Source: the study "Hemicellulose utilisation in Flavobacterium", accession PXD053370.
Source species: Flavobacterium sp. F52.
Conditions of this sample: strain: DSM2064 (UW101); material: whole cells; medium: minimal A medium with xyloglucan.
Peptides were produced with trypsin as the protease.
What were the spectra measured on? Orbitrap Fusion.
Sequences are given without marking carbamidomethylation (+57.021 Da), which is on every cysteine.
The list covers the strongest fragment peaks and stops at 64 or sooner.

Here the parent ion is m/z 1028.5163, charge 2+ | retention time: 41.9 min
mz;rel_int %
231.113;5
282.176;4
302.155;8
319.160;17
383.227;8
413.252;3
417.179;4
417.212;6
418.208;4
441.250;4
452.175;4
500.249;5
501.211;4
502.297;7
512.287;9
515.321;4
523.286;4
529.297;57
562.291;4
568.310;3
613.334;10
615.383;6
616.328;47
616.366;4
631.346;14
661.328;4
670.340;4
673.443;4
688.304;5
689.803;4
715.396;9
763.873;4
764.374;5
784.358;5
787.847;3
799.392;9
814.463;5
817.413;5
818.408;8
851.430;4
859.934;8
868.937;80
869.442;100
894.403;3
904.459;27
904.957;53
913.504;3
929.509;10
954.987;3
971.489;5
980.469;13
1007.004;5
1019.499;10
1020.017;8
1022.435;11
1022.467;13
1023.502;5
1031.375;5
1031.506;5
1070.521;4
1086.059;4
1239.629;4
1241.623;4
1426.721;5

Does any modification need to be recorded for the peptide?
Negative.

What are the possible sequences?
FTAPITGEYFDVVSPIDGK
ID confidence: 99%

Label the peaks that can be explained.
{"319.160": "y3", "529.297": "y5", "616.328": "y6", "715.396": "y7", "814.463": "y8", "1239.629": "y11", "763.873": "y14^2", "868.937": "y16^2", "904.459": "y17^2", "954.987": "y18^2", "417.212": "b4", "631.346": "b6", "817.413": "b8", "980.469": "b9", "859.934": "y16-18^2", "231.113": "b2-18", "512.287": "b5-18", "613.334": "b6-18", "799.392": "b8-18", "1019.499": "p-18^2", "1020.017": "p-17^2", "383.227": "int(TAPI)", "764.374": "y14^2 13C", "869.442": "y16^2 13C", "904.957": "y17^2 13C"}

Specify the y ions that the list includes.
y3, y5, y6, y7, y8, y11, y14, y16, y17 and y18.

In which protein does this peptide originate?
Acetaldehyde dehydrogenase 2 (acoD, A0AAC9D3D5, Flavobacterium anhuiense), residues 45 to 63; the same sequence is also encoded elsewhere (other genes: 2).

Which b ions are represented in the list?
b4, b6, b8 and b9.